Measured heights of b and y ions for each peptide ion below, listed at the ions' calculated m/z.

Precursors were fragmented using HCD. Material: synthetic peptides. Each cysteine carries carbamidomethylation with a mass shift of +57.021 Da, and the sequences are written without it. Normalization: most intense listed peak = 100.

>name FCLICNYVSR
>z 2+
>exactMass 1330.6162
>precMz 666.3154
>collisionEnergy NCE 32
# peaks
798.3563=100 y6
1024.5244=95 y8
911.4404=79 y7
308.1064=79 b2
421.1904=36 b3
638.3256=21 y5
262.1510=13 y2
524.2827=10 y4
175.1190=9 y1
1184.5551=8 y9
361.2194=8 y3
592.7812=4 y9^2+
534.2745=3 b4
456.2238=3 y7^2+
399.6818=3 y6^2+
//

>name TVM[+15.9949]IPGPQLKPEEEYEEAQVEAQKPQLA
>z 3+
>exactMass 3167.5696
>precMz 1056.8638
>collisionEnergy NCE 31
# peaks
348.1588=100 b3
428.2504=35 y4
556.3453=25 y5
884.4836=22 y8
201.1234=20 b2
755.4410=17 y7
1354.6743=13 y24^2+
461.2428=13 b4
983.5520=11 y9
1182.6477=7 y11
684.4039=6 y6
1111.6106=6 y10
864.9293=5 b15^2+
953.5125=5 b9
1093.5198=3 b19^2+
1277.6372=3 y22^2+
//

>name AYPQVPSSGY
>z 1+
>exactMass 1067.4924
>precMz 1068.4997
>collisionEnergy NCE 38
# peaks
510.2195=100 y5
239.1026=37 y2
182.0812=32 y1
326.1347=26 y3
413.1667=18 y4
609.2878=13 y6
235.1077=13 b2
460.2191=11 b4
332.1605=9 b3
559.2875=4 b5
834.3992=1 y8
//

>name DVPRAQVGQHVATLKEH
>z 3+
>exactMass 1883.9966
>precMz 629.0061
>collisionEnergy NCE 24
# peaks
156.0768=100 y1
594.3176=67 b11^2+
544.7834=53 b10^2+
698.3832=42 y6
865.4708=32 b16^2+
467.7589=15 y8^2+
951.5007=14 b9
560.2989=14 y10^2+
800.9495=13 b15^2+
285.1194=13 y2
797.4516=11 y7
736.9020=10 b14^2+
//

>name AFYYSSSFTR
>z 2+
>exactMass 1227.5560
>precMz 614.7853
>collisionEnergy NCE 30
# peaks
847.3945=100 y7
684.3311=98 y6
1010.4578=78 y8
219.1128=44 b2
597.2991=23 y5
382.1761=18 b3
510.2671=8 y4
175.1190=4 y1
423.2350=3 y3
276.1666=2 y2
505.7325=1 y8^2+
1157.5262=1 y9
545.2394=1 b4
//